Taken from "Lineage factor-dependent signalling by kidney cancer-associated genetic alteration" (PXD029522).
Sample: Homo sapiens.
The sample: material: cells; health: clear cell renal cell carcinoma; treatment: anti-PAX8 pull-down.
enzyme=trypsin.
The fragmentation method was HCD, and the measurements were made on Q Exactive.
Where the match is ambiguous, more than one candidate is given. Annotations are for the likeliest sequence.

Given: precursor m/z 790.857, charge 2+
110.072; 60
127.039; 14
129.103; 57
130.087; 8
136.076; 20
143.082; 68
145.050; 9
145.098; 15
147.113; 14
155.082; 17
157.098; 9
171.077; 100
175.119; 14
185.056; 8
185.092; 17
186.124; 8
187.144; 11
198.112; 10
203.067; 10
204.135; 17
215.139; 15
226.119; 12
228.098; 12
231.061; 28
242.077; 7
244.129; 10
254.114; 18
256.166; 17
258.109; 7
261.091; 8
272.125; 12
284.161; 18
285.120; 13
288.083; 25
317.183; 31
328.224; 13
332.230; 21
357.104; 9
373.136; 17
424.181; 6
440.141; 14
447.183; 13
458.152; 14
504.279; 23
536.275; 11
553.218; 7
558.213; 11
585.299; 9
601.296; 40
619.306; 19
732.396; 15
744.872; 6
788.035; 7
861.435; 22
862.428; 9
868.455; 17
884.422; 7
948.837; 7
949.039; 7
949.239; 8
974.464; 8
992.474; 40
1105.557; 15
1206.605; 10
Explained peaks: y1-H2O = 129.103, y1-NH3 = 130.087, y1 = 147.113, y2-H2O = 186.124, a2 = 203.067, y2 = 204.135, b2 = 231.061, b3 = 288.083, y3 = 332.230, b4-H2O = 357.104, b5-H2O = 458.152, y5 = 504.279, y6-H2O = 601.296, y6 = 619.306, y7 = 732.396, y8 = 861.435, y9-H2O = 974.464, y9 = 992.474, y10 = 1105.557, y11 = 1206.605
Likeliest peptide: DDGSTLMEIDGDKGK
Certainty: strong, 90%
Mods: none
Chemical formula: C63H105N17O28S
Matched intensity: 36%
Backbone bonds with an ion: 12 of 14
Source protein: Actin-like protein 6A (ACTL6A, O96019)
Position in protein: 48-62
Taxon: Homo sapiens
Residues the ladder does not order: G11-D12